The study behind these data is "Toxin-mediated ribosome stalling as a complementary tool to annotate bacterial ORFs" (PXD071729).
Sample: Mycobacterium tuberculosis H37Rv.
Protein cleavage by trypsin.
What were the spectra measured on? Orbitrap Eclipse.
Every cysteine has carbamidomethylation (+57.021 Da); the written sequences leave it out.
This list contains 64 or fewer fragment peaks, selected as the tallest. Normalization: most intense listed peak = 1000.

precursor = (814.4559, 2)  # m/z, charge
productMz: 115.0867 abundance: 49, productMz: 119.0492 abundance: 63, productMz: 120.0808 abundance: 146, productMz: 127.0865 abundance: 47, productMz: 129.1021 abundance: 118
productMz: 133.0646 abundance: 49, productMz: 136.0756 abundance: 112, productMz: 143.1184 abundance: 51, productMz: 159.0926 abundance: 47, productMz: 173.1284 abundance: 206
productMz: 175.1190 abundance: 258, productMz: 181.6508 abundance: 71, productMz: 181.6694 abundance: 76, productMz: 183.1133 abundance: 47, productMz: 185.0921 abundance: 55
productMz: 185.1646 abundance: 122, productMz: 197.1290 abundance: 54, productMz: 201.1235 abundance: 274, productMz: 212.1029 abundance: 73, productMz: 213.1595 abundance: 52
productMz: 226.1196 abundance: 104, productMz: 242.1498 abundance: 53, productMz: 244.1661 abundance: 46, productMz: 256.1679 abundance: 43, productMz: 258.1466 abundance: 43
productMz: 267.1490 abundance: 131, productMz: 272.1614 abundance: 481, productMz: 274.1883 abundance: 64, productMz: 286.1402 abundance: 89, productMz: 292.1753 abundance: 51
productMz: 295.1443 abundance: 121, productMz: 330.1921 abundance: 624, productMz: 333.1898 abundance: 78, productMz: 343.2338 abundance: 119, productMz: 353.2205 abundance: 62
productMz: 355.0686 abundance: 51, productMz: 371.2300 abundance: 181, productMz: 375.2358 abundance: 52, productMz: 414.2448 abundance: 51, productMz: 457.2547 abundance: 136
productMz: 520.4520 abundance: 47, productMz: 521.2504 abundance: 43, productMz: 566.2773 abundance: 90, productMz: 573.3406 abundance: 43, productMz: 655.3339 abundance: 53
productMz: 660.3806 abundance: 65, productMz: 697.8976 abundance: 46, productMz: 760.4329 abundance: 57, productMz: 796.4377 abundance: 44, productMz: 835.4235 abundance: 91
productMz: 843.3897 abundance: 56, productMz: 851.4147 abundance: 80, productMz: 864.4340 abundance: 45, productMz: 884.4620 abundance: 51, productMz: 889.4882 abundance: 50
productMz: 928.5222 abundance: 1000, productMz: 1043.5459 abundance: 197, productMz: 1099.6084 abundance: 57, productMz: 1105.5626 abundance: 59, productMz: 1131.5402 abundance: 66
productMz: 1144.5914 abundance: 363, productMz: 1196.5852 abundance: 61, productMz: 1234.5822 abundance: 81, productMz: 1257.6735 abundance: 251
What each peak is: a2 = 173.1284 | y1 = 175.1190 | b2-H2O = 183.1133 | int. VI-CO = 185.1646 | b2 = 201.1235 | int. VI = 213.1595 | a3 = 244.1661 | int. ASV = 258.1466 | b3 = 272.1614 | y2 = 274.1883 | a4 = 343.2338 | b4-H2O = 353.2205 | b4 = 371.2300 | y3 = 375.2358 | y7 = 760.4329 | y9 = 928.5222 | y10 = 1043.5459 | y11 = 1144.5914 | y12 = 1257.6735
Possible identities:
#1 SLAVITDPASVQATVR, confident
Modified residues: none
Formula: C70H122N20O24
Theoretical neutral mass: 1626.8941 Da
Cleavages seen: 10 of 15
Taxon: Mycobacterium tuberculosis
Observed mass: 1626.897 Da
Residues the ladder does not order: S1-L2, P8-A9, S10-A13